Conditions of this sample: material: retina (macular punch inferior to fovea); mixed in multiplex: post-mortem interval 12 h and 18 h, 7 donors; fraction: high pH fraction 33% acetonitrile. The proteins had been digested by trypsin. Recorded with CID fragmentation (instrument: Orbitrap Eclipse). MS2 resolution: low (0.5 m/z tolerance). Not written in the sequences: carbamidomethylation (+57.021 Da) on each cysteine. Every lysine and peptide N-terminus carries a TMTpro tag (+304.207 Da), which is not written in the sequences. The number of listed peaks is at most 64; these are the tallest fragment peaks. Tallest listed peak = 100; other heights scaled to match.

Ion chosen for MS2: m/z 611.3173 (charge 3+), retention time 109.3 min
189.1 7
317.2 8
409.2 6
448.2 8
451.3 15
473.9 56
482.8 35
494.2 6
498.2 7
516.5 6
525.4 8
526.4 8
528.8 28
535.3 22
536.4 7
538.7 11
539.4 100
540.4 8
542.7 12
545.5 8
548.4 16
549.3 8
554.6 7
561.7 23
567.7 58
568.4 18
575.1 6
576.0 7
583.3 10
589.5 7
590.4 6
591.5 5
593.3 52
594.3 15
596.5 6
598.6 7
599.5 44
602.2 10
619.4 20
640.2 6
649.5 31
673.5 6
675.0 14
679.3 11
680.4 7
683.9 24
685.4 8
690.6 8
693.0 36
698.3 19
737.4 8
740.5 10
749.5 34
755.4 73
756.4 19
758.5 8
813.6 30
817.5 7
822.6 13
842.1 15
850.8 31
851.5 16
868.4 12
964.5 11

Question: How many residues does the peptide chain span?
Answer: 14 residues in total.

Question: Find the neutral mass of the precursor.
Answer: Using (m/z − 1.00728) × 3, the mass is 1830.930 Da.

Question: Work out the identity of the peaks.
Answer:
189.1 → y2
317.2 → y3
448.2 → y4
535.3 → y5
698.3 → y6
755.4 → y7
868.4 → y8
548.4 → b2
619.4 → b3
817.5 → b5
964.5 → b6
482.8 → b6++
539.4 → b7++
567.7 → b8++
649.5 → b9++
693.0 → b10++
758.5 → b11++
822.6 → b12++
850.8 → b13++
683.9 → b10-H2O++
749.5 → b11-H2O++
813.6 → b12-H2O++
842.1 → b13-H2O++
536.4 → y5 iso1
549.3 → b2 iso1
756.4 → y7 iso1

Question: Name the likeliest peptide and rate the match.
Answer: GWAPTFLGYSMQGL
Confidence in the match: 99%
Other possibilities: none close

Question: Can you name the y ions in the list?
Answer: y2, y3, y4, y5, y6, y7 and y8.

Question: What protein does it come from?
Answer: Solute carrier family 25 member 3 (SLC25A3, Q00325), residues 122 to 135.

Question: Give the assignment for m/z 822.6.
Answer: The ion b12++ accounts for m/z 822.6: the first 12 residues (GWAPTFLGYSMQ), charge 2+.

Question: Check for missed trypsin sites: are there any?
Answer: None.